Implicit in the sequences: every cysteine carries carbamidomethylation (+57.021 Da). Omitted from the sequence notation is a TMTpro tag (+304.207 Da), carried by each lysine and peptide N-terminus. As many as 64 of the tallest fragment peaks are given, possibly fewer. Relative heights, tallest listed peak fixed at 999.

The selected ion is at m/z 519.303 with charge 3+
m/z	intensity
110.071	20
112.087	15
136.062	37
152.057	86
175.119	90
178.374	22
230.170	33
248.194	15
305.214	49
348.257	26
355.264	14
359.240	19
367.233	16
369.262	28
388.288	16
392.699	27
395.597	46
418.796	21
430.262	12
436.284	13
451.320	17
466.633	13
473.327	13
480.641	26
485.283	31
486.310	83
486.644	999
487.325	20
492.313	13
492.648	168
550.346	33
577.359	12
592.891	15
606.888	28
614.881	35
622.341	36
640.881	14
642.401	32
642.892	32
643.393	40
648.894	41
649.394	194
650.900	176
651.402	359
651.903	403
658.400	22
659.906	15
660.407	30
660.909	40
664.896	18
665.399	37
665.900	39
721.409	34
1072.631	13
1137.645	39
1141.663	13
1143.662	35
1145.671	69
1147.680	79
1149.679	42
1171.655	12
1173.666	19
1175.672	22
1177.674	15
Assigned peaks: 175.119 (y1), 359.240 (y3), 369.262 (b1++), 418.796 (b2++), 487.325 (b3++), 485.283 (y5-H3PO4), 622.341 (y6-H3PO4), 721.409 (y7-H3PO4), 550.346 (b5-H3PO4++), 606.888 (b6-H3PO4++), 642.401 (b7-H3PO4++), 486.644 (precursor-H3PO4+++), 110.071 (immonium H), 112.087 (immonium R-NH3), 305.214 (tag ion)
Sequence: KVHGS[+79.9663]LAR (80%); or anything else (20%)

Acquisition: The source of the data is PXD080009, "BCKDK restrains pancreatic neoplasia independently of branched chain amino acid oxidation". Species of origin: Mus musculus. Sample conditions: material: pancreas tissue; extract: phosphopeptide enrichment (Fe-NTA). The proteins underwent trypsin digestion. Setup: Orbitrap Fusion Lumos, HCD.